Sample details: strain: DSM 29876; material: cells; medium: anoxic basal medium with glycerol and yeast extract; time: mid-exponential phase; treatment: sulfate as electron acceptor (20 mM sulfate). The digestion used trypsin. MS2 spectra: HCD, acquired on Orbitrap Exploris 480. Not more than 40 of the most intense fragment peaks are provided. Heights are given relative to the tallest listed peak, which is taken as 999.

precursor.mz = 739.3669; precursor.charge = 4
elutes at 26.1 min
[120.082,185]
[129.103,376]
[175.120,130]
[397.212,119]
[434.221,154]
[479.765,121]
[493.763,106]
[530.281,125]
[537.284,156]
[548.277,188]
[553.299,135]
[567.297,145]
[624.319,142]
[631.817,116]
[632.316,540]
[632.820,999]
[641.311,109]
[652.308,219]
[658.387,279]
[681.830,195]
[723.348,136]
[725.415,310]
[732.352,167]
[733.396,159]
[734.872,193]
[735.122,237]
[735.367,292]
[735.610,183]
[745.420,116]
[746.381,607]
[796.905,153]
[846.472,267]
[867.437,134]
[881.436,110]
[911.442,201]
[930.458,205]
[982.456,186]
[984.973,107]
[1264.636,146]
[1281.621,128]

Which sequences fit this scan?
MRELKEAGAFNDTPLADLDSKDYAQR 99%

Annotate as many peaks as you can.
120.082 (imm(F)) | 175.120 (y1) | 397.212 (internal PLAD) | 434.221 (y7++) | 493.763 (b9++) | 530.281 (b4) | 537.284 (y4) | 548.277 (y9++) | 567.297 (b10++) | 624.319 (b11++) | 632.316 (y11-H2O++) | 641.311 (y11++) | 652.308 (y5) | 681.830 (b12++) | 723.348 (y20+++) | 732.352 (b13++) | 734.872 (p-H2O++++) | 735.122 (p-NH3++++) | 735.367 (p-NH3++++ iso1) | 746.381 (y13++) | 796.905 (y14++) | 867.437 (y7) | 911.442 (y16++) | 930.458 (b17++) | 982.456 (y8) | 984.973 (y17++) | 1281.621 (y11)

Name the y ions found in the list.
y1, y4, y5, y7, y8, y9, y11, y13, y14, y16, y17 and y20.

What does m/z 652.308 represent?
m/z 652.308 is identified as y5, representing the last 5 residues (DYAQR), charge 1+.

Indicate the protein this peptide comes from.
Nitroreductase family (DEACI_0747, A0A8S0XV88), residues 91 to 116; number of other genes with the same peptide: 1.

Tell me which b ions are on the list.
b4, b9, b10, b11, b12, b13 and b17.